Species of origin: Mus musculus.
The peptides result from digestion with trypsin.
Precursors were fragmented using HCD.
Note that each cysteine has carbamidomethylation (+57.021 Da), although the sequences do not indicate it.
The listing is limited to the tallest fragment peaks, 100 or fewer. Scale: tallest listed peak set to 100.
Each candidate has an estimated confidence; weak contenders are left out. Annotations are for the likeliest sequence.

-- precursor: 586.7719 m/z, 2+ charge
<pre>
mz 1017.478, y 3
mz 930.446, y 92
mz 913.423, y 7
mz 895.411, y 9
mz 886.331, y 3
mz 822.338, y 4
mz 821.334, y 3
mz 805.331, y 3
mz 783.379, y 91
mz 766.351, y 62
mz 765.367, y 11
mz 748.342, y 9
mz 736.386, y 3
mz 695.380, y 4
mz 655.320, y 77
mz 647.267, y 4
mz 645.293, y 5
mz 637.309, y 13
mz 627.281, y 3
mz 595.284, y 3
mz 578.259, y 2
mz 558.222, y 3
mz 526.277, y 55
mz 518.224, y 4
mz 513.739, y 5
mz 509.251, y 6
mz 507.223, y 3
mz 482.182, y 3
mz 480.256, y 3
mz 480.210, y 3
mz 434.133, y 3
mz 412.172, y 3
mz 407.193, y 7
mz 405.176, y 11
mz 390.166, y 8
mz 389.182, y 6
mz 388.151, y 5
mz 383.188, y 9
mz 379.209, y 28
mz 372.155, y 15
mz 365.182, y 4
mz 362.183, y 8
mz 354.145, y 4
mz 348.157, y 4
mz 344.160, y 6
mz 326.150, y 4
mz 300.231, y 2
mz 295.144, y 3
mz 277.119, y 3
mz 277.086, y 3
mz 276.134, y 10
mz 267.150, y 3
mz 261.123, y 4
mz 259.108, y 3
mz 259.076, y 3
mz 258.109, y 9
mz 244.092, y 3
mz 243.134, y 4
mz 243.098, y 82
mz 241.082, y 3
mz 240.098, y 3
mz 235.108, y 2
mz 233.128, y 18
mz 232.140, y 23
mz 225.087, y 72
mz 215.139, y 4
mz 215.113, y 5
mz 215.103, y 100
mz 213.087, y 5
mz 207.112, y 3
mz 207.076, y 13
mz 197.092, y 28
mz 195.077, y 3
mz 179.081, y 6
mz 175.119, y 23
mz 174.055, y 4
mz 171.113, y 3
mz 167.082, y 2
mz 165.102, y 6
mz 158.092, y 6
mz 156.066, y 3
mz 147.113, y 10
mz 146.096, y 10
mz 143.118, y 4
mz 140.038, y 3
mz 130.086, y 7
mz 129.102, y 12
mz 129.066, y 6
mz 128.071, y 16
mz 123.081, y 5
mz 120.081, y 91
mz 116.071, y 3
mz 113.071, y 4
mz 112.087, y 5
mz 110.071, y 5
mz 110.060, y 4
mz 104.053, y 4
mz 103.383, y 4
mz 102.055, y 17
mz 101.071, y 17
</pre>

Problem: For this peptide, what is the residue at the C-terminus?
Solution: R (arginine).

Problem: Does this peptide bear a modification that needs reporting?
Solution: Yes, it is modified: an acetaldehyde adduct on the N-terminus.

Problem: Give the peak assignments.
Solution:
101.07	imm Q
102.06	imm E
112.09	imm R-NH3
120.08	imm F
128.07	a1
156.07	b1
158.09	y1-NH3
175.12	y1
207.11	SF-CO internal
215.10	a2
215.11	y2-NH3
225.09	b2-H2O
232.14	y2
235.11	SF internal
240.10	QE-H2O internal
243.10	b2
258.11	QE internal
259.11	EF-H2O internal
267.15	FF-CO internal
276.13	FQ internal
277.12	EF internal
295.14	FF internal
362.18	y3-NH3
372.16	b3-H2O
379.21	y3
383.19	y6-H2O++
390.17	b3
405.18	FQE internal
518.22	b4
526.28	y4
578.26	precursor-NH3++
637.31	y5-H2O
647.27	b5
655.32	y5
765.37	y6-H2O
766.35	y6-NH3
783.38	y6
913.42	y7-NH3
930.45	y7
1017.48	y8

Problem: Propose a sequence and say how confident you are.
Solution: (+26)-ESFQEFFGR - high